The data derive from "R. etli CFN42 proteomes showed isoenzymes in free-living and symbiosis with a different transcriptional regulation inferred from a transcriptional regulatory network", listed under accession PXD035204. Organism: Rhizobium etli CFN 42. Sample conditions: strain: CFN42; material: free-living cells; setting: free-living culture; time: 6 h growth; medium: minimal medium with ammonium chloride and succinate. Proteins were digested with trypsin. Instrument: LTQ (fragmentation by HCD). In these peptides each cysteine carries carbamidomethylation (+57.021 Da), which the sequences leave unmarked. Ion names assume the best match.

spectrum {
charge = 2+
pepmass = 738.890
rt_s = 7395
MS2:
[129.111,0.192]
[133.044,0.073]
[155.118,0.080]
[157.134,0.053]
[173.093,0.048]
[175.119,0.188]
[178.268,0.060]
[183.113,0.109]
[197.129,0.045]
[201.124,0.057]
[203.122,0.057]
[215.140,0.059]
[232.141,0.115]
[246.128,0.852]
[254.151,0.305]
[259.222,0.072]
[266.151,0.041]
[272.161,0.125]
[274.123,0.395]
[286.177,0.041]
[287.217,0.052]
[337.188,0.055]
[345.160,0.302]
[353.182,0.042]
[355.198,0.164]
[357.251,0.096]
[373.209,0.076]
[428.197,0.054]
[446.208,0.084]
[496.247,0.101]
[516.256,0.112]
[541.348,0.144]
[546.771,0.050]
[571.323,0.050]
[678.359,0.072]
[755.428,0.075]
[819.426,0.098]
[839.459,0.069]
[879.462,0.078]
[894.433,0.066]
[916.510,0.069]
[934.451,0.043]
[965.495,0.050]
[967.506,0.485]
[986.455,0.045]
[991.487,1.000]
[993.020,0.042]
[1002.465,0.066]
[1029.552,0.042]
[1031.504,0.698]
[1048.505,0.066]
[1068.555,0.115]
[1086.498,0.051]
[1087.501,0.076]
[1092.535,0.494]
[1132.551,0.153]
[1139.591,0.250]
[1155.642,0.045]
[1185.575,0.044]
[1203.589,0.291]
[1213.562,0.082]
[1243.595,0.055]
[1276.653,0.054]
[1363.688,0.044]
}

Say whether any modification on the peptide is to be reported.
Nope.

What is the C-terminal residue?
Arginine [R].

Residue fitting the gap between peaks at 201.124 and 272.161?
Delta = 71.037; match: alanine (A) (residue mass 71.037).

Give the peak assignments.
175.119: y1 +R, 678.359: y6, 894.433: y8 +SE, 991.487: y9 +P, 496.247: y9 2+, 1092.535: y10 +T, 546.771: y10 2+, 1276.653: y12 +AI, 1363.688: y13 +S, 201.124: b2 +IS, 272.161: b3 +A, 183.113: b2-H2O, 254.151: b3-H2O, 286.177: internal-AIT, 373.209: internal-SAIT

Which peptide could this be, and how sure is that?
ISAITPSEGFALDR (0.99)
Looks chimeric with: CIATPDM[+15.9949]MPLVGR (2+), giving 232.141: y2, 274.123: b2, 345.160: b3, 446.208: b4, 541.348: y5, 819.426: y7, 934.451: y8, 1031.504: y9, 1132.551: y10, 1203.589: y11